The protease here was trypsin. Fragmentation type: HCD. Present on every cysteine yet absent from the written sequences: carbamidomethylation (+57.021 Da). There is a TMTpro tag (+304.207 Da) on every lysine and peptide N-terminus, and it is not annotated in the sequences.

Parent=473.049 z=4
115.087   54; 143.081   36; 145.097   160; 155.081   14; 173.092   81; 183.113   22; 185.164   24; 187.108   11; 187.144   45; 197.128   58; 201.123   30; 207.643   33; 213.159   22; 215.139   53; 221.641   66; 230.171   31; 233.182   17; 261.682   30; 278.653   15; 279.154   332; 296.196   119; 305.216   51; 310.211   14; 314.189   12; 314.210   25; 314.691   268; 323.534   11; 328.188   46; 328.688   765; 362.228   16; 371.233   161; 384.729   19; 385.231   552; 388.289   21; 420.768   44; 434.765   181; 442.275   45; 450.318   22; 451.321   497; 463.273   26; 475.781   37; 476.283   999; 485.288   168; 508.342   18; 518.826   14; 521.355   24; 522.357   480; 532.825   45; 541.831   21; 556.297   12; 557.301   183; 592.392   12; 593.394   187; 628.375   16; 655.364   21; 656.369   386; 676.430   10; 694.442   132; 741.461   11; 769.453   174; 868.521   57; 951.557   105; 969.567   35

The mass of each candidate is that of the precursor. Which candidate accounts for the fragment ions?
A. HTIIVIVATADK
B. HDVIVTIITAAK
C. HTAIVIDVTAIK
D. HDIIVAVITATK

Which one? B, HDVIVTIITAAK. The counts of b and y ions that match are 3 for A, 18 for B, 3 for C and 5 for D.

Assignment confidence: confident, 99%
Ion assignments: 115.087: internal AA-CO; 143.081: internal AA; 145.097: internal TA-CO; 155.081: internal TA-H2O; 173.092: internal TA; 183.113: internal VT-H2O; 185.164: internal VI-CO; 187.144: internal TI-CO; 197.128: internal TI-H2O; 201.123: internal VT; 213.159: internal VI; 215.139: internal TI; 221.641: b1^2; 261.682: y2^2; 279.154: b2^2; 296.196: internal IVT-H2O; 305.216: intact tag; 314.210: internal IVT; 328.188: internal DVI; 328.688: b3^2; 385.231: b4^2; 434.765: b5^2; 442.275: b1; 451.321: y1; 476.283: b6-H2O^2; 485.288: b6^2; 522.357: y2; 532.825: b7-H2O^2; 541.831: b7^2; 557.301: b2; 593.394: y3; 628.375: a3; 656.369: b3; 676.430: y4-H2O; 694.442: y4; 741.461: a4; 769.453: b4; 868.521: b5; 951.557: b6-H2O; 969.567: b6